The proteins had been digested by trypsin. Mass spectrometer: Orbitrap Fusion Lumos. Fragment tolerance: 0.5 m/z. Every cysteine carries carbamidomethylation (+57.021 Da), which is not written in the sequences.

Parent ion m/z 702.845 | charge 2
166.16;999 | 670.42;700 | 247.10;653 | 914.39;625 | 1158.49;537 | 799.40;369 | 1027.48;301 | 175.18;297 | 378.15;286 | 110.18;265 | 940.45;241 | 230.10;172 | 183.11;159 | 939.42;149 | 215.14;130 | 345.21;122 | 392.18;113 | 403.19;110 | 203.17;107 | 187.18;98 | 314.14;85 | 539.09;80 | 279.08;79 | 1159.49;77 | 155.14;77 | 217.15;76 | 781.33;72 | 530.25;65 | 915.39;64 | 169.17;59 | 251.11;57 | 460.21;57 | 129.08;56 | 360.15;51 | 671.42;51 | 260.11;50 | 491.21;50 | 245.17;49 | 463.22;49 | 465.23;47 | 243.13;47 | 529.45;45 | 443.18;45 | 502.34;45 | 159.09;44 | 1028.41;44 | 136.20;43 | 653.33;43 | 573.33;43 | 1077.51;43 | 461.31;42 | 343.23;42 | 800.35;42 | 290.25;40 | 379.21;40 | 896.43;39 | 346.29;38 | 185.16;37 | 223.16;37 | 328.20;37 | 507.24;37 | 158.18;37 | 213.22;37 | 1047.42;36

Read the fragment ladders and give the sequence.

The neutral mass is 1403.675 Da for the 2+ precursor at m/z 702.845.

y series (read from the C-terminus; start 19.018, water plus a proton):
y1 175.18: +156.16 = R
y2 290.25: +115.07 = D
y3 403.19: +112.94 = L/I
y4 502.34: +99.15 = V
y5 573.33: +70.99 = A
y6 670.42: +97.09 = P
y7 799.40: +128.98 = E
y8 914.39: +114.99 = D
y9 1027.48: +113.09 = L/I
y10 1158.49: +131.01 = M
Delta (MH+ - last y): 246.19 = a gap that could be D + M, or F + V, or M(+15.99) + V

b ions read from the N-terminal end; the starting point is a proton (1.007):
b2 247.10: +246.09 = a gap that could be D + M, or F + V, or M(+15.99) + V
b3 378.15: +131.05 = M
b4 491.21: +113.06 = L/I

Putting the steps together: <gap 246.09>MLDEPAVLDR. This is not a full sequence. I and L are not distinguished.

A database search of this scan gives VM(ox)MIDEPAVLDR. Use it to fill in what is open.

VM(ox) weighs 246.104, for the gap of 246.09.
Total: 1403.679 Da calculated, 1403.675 Da from the precursor.

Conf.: 99%
Assigned peaks:
  175.18 y1
  290.25 y2
  403.19 y3
  502.34 y4
  573.33 y5
  670.42 y6
  799.40 y7
  914.39 y8
  1027.48 y9
  1158.49 y10
  247.10 b2
  378.15 b3
  491.21 b4
  781.33 y7-H2O
  896.43 y8-H2O
  230.10 b2-NH3
  360.15 b3-H2O
  463.22 a4
  379.21 b3 13C
  671.42 y6 13C
  800.35 y7 13C
  915.39 y8 13C
  1028.41 y9 13C
  1159.49 y10 13C